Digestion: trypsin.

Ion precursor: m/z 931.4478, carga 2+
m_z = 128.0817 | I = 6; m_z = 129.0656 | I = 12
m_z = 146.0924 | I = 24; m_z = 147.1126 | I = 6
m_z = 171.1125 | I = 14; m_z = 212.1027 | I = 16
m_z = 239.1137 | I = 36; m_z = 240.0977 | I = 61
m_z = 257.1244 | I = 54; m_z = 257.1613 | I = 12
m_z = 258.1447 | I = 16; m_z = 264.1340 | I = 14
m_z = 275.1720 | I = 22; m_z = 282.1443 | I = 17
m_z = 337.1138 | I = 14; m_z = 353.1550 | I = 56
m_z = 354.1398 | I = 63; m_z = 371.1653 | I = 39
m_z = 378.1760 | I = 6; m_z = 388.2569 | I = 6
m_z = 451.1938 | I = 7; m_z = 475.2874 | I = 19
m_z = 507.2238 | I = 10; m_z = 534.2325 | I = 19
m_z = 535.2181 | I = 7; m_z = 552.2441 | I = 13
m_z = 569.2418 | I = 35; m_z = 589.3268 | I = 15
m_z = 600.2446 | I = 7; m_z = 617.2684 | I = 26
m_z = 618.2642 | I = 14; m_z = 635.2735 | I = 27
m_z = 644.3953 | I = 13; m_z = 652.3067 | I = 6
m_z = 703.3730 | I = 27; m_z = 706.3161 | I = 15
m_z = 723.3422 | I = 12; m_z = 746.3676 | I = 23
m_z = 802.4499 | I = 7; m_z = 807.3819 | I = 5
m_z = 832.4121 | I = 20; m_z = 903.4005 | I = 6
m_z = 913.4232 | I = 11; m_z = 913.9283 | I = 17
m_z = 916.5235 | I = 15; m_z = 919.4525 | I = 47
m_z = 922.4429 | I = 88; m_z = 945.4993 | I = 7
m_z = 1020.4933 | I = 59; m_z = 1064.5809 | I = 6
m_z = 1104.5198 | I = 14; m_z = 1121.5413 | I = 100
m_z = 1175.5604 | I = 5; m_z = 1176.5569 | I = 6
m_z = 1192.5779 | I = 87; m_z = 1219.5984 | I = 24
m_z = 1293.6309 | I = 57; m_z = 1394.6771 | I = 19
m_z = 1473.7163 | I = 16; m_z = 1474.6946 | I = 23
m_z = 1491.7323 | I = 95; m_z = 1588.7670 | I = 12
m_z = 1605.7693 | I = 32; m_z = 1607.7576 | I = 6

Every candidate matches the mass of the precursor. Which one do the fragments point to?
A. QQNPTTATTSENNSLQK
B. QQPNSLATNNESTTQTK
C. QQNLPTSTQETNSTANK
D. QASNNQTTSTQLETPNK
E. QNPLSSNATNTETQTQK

Option A, QQNPTTATTSENNSLQK. How many b and y ions does each candidate match? 18 for A, 4 for B, 6 for C, 2 for D and 4 for E.

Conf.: confident, 99%
Assignments: 1121.54 (y10+), 1491.73 (y14+), 922.44 (prec-H2O++), 1192.58 (y11+), 354.14 (b3-NH3+), 240.10 (b2-NH3+), 1020.49 (y9+), 1293.63 (y12+), 353.16 (b3-H2O+), 257.12 (b2+), 919.45 (y8+), 371.17 (b3+), 239.11 (b2-H2O+), 1605.77 (y15+), 703.37 (y6+), 746.37 (y14++), 1474.69 (y14-NH3+), 275.17 (y2+), 832.41 (y7+), 475.29 (y4+), 1394.68 (y13+), 1473.72 (y14-H2O+), 212.10 (int NP), 258.14 (y2-NH3+), 589.33 (y5+), 1104.52 (y10-NH3+), 552.24 (b5-NH3+), 723.34 (b7-H2O+), 257.16 (y2-H2O+), 451.19 (b4-NH3+), 388.26 (y3+), 652.31 (b6-H2O+), 1176.56 (y11-NH3+ M+1), 147.11 (y1+), 1175.56 (y11-NH3+)